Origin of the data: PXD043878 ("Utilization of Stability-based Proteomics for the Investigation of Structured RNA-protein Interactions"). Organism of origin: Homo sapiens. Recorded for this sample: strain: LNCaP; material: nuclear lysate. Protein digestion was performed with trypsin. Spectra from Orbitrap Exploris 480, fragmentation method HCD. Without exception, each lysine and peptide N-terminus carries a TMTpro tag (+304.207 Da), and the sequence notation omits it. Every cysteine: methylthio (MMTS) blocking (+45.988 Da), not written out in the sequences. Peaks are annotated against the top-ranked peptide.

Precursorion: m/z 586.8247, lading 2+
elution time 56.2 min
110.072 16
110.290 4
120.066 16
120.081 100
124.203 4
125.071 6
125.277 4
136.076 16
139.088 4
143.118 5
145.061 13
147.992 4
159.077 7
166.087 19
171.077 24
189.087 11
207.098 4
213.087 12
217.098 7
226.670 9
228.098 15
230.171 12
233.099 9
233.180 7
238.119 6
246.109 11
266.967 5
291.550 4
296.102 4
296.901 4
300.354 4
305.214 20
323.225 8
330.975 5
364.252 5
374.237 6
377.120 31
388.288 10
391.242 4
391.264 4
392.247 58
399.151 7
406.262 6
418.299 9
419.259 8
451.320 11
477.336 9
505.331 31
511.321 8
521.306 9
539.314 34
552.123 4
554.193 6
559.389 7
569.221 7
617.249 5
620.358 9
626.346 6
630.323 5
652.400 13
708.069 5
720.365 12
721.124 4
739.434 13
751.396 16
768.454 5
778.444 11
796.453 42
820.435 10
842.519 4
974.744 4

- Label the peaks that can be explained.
  120.07 y1 +T | 207.10 y2 +S | 392.25 b1 +S | 505.33 b2 +I | 652.40 b3 +F | 739.43 b4 +S | 796.45 b5 +G | 189.09 y2-H2O | 246.11 y3-H2O | 778.44 b5-H2O | 364.25 a1 | 477.34 a2 | 768.45 a5 | 120.08 imm(F) | 305.21 tag ion

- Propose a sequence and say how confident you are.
  1) SIFSGIGST	0.99

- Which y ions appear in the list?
  y1 and y2.